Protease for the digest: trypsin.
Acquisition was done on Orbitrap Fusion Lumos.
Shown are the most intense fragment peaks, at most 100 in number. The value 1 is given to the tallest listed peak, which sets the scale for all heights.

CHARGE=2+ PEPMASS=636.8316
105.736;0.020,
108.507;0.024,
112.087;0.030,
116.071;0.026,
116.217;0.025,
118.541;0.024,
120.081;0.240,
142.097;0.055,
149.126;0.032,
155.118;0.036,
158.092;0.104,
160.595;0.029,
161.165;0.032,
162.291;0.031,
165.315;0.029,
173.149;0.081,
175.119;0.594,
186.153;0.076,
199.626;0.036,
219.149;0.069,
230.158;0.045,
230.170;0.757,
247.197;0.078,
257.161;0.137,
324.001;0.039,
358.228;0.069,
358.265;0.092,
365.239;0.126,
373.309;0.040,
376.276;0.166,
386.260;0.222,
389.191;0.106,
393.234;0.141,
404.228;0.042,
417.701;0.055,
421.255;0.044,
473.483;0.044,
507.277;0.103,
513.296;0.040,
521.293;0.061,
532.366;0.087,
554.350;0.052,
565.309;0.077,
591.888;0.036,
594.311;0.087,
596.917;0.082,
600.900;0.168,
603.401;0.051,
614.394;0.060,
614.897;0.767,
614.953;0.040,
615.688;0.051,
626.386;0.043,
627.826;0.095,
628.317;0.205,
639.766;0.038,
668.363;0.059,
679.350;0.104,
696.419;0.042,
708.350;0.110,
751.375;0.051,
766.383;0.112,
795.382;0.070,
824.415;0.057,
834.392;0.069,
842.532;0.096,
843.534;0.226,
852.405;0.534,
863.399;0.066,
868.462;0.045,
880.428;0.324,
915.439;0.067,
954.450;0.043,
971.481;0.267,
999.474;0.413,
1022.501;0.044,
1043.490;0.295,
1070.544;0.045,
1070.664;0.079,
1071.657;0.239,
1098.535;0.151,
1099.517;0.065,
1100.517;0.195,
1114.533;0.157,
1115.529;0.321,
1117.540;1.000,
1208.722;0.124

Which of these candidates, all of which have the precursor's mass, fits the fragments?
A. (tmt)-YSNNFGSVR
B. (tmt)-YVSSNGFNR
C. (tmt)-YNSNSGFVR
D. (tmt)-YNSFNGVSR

(tmt)-YNSNSGFVR, labeled C. Matches among the b and y ions: 9 for A, 4 for B, 14 for C and 8 for D.

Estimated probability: 0.99
Fragment annotation: whole tag at 230.170, y1 at 175.119, b6 at 852.405, b7 at 999.474, y8 at 880.428, a7 at 971.481, imm. F at 120.081, p-NH3++ at 628.317, b8 at 1098.535, b1 at 393.234, y2-NH3 at 257.161, a1 at 365.239, y7 at 766.383, b4 at 708.350, y1-NH3 at 158.092, y6 at 679.350, b2 at 507.277, p-H2O++ at 627.826, b3 at 594.311, y5 at 565.309, b5 at 795.382, b6-H2O at 834.392, y8-NH3 at 863.399, a6 at 824.415, a8 at 1070.544, y3 at 421.255, y3-NH3 at 404.228, imm. R-NH3 at 112.087